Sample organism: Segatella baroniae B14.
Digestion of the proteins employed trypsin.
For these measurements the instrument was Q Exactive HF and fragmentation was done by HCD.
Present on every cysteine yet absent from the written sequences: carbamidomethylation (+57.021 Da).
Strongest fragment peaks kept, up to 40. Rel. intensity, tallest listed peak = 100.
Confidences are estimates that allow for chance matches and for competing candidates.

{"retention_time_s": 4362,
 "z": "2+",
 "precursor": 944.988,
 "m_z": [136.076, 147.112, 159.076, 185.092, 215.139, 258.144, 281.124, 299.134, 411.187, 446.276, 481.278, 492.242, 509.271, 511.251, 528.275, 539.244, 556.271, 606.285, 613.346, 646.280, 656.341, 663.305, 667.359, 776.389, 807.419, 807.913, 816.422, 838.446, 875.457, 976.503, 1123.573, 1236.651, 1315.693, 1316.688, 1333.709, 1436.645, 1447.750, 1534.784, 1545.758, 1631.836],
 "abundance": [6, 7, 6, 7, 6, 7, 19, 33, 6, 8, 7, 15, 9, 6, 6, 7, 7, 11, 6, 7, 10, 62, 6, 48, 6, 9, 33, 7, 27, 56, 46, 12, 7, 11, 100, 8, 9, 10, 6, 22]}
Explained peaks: 147.112 = y1, 159.076 = b2, 185.092 = internal PS, 258.144 = b3, 281.124 = internal PSN-18, 299.134 = internal PSN, 492.242 = y5, 509.271 = internal PSNPL, 528.275 = a6, 539.244 = b6-17, 556.271 = b6, 606.285 = y6, 646.280 = y7-17, 656.341 = internal PSNPLF, 663.305 = y7, 667.359 = y13^2, 776.389 = y8, 807.419 = y16-18^2, 807.913 = y16-17^2, 816.422 = y16^2, 875.457 = y9, 976.503 = y10, 1123.573 = y11, 1236.651 = y12, 1315.693 = y13-18, 1316.688 = y13-17, 1333.709 = y13, 1447.750 = y14, 1534.784 = y15, 1631.836 = y16
Candidate peptides:
- TGVPSNPLFTVIGNGSNSK - almost certain, 99%
Calculated monoisotopic mass: 1887.9690 Da
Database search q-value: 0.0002
From protein: Pectate lyase/Amb allergen (PBR_2104, D8DY66)